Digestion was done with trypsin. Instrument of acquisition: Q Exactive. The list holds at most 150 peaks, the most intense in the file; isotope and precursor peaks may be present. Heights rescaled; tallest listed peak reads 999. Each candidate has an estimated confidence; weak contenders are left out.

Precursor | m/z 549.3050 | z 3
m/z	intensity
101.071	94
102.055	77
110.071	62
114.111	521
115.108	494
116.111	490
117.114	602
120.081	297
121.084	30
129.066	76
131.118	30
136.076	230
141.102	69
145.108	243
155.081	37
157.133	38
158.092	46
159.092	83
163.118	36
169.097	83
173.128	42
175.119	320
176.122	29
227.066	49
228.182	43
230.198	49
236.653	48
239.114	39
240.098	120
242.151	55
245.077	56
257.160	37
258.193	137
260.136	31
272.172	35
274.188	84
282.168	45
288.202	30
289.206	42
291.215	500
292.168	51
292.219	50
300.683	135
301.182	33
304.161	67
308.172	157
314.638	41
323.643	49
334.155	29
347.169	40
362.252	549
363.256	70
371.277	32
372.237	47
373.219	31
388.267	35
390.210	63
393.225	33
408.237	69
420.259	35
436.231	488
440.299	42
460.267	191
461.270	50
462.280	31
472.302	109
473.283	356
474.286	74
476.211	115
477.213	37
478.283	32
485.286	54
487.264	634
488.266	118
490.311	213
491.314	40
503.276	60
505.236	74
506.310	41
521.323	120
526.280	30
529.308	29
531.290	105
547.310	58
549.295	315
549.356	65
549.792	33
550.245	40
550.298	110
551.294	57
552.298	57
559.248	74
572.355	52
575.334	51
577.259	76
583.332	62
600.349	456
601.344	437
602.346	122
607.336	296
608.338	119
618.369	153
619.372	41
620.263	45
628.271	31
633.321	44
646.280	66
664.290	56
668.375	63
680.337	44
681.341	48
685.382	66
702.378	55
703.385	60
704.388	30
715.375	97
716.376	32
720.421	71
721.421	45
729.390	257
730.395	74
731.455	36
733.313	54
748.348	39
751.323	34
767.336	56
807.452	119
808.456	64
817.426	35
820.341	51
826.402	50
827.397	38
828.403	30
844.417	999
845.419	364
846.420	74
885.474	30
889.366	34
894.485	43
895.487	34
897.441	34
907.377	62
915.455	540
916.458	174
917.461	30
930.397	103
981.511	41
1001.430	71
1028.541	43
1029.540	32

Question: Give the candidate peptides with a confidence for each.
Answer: [iTRAQ4plex]-LNDLEDALQQAK[iTRAQ4plex]
Confidence: firm

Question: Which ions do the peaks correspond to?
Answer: 291.22 = y1; 362.25 = y2; 490.31 = y3; 618.37 = y4; 731.46 = y5; 258.19 = b1; 372.24 = b2; 487.26 = b3; 600.35 = b4; 729.39 = b5; 844.42 = b6; 915.46 = b7; 1028.54 = b8; 274.19 = y1-NH3; 472.30 = y3-H2O; 473.28 = y3-NH3; 601.34 = y4-NH3; 826.40 = b6-H2O; 897.44 = b7-H2O; 230.20 = a1; 572.36 = a4; 227.07 = internal ED-H2O; 242.15 = internal LQ; 245.08 = internal ED; 101.07 = imm(Q); 102.06 = imm(E); 145.11 = tag ion; 114.11 = reporter; 115.11 = reporter; 116.11 = reporter; 117.11 = reporter; 292.22 = y1+i; 363.26 = y2+i; 474.29 = y3-NH3+i; 488.27 = b3+i; 491.31 = y3+i; 602.35 = y4-NH3+i; 619.37 = y4+i; 730.40 = b5+i; 845.42 = b6+i; 846.42 = b6+2i; 916.46 = b7+i; 917.46 = b7+2i; 1029.54 = b8+i

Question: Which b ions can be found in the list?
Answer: b1, b2, b3, b4, b5, b6, b7 and b8.